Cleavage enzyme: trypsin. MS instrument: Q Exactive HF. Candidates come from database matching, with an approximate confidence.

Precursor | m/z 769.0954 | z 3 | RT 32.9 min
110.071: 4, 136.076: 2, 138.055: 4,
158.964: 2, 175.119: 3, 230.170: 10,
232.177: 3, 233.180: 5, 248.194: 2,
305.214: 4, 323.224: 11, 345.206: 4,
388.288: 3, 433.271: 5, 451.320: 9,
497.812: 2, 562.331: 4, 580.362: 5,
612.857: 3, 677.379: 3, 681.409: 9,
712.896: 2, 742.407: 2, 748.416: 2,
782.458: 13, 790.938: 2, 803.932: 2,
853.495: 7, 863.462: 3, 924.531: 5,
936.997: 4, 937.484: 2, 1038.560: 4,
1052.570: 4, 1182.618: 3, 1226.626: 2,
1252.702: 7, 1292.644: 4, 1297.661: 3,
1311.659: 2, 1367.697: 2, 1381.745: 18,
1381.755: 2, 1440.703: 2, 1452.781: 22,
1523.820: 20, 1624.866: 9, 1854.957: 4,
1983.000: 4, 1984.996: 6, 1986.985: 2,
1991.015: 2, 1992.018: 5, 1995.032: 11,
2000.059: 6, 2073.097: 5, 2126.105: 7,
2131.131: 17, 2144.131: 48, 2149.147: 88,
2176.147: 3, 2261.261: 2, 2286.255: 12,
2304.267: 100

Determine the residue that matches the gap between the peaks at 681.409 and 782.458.
Gap: 101.049 | Match: threonine (T) | Residue mass: 101.048

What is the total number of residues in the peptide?
Residues: 12.

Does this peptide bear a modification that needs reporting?
Yes, this peptide has a TMTpro tag on the N-terminus, a TMTpro tag on K2 and a TMTpro tag on K12.

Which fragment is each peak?
451.320 [y1] | 580.362 [y2] | 681.409 [y3] | 782.458 [y4] | 853.495 [y5] | 924.531 [y6] | 1182.618 [y8] | 1311.659 [y9] | 1440.703 [y10] | 936.997 [y11(2+)] | 433.271 [b1] | 497.812 [b3(2+)] | 562.331 [b4(2+)] | 1252.702 [b5] | 1381.745 [b6] | 1452.781 [b7] | 1523.820 [b8] | 1624.866 [b9] | 863.462 [b10(2+)] | 1854.957 [b11] | 803.932 [b9-18(2+)] | 305.214 [tag ion]

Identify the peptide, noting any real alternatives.
(tmtpro)-QK(tmtpro)EEEEAATTEK(tmtpro) (99%)

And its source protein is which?
G patch domain-containing protein 4 (Gpatch4, Q566R3), residues 212 to 223.